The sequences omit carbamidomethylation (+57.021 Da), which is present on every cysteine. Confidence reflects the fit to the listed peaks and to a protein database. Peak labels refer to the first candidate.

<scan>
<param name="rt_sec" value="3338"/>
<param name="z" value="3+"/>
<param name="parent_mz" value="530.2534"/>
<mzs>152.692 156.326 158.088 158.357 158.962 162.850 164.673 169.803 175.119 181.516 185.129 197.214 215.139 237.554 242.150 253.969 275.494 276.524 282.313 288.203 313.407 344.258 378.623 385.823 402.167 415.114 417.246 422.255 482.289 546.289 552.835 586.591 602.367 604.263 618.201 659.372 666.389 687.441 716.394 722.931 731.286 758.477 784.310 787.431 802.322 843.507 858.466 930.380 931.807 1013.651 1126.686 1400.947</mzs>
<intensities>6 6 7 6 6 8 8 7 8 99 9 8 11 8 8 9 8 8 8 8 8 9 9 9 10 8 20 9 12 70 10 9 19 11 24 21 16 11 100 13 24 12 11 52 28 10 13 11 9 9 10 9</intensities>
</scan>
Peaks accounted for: {"y1 +R": 175.12, "y2 +L": 288.20, "y3 +E": 417.25, "y4 +E": 546.29, "y5 +L": 659.37, "y6 +G": 716.39, "y7 +A": 787.43, "y8 +A": 858.47, "b7": 618.20, "b8 +L": 731.29, "b9 +A": 802.32, "b11 +AG": 930.38, "b9-H2O": 784.31, "internal LA": 185.13, "internal AGL": 242.15}
Top hit: AGDGDSDLAAGLEELR
Confidence in the match: secure, 99%
Molecular formula: C64H105N19O28
Error: +0.5 ppm
Explained intensity: 48%
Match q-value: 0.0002
Protein match: Uncharacterized protein (CHLRE_03g161550v5, A8IFZ1)
Species: Chlamydomonas reinhardtii
Observed mass: 1587.738 Da
Order not fixed by the main ion series: A1-D7

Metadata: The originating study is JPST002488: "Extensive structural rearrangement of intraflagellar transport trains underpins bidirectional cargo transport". Source species: Chlamydomonas reinhardtii. The study determines the structure of retrograde intraflagellar transport trains in Chlamydomonas cilia using cryo-electron tomography and in situ cross-linking mass spectrometry. Cilia from a temperature-sensitive dynein-2 mutant, shifted to the restrictive temperature to enrich retrograde trains, were cross-linked with DSSO during deciliation. Size-exclusion fractions of the digest were analysed by LC-MS in two independent preparations. Conditions of this sample: strain: CC-4422 (dhc1b-3, mt+); genotype: dhc1b-3 temperature-sensitive dynein-2 heavy chain mutant; material: cilia; treatment: 34 °C for 10 hours, in situ DSSO cross-linking; medium: Tris-acetate-phosphate (TAP); extract: DSSO cross-linked peptides, size exclusion chromatography fraction; fraction: SEC C4. Protein digestion was performed with trypsin. Spectrometer: Orbitrap Eclipse.